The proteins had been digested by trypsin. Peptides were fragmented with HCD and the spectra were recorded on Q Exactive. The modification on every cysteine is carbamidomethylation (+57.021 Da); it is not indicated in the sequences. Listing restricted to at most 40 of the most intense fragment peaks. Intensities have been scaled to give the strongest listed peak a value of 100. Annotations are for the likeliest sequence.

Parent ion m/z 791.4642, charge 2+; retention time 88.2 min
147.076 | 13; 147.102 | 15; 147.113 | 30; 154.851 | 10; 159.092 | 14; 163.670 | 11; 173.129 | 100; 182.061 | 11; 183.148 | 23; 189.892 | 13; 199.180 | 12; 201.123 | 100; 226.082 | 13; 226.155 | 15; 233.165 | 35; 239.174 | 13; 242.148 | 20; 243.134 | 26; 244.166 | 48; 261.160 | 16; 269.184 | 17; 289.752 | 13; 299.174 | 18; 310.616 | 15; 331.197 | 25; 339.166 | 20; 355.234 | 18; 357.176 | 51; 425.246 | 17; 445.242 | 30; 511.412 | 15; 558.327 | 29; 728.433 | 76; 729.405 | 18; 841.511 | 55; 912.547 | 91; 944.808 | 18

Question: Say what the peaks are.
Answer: 147.113 = y(1), 173.129 = a(2), 201.123 = b(2), 226.155 = y(2)-H2O, 242.148 = internal-ALG, 243.134 = internal-LE, 244.166 = y(2), 299.174 = internal-NIA, 331.197 = y(3), 339.166 = internal-LEN-H2O, 355.234 = internal-IALG, 357.176 = internal-LEN, 425.246 = b(4)-H2O, 445.242 = y(4), 558.327 = y(5), 728.433 = y(7), 841.511 = y(8), 912.547 = y(9)

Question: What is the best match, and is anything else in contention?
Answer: SILENIALGLINSPK
Estimated confidence: 0.99

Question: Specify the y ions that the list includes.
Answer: y1, y2, y3, y4, y5, y7, y8 and y9.

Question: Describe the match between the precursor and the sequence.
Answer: The m/z should be 791.4642 in theory, so the error is +0.1 ppm.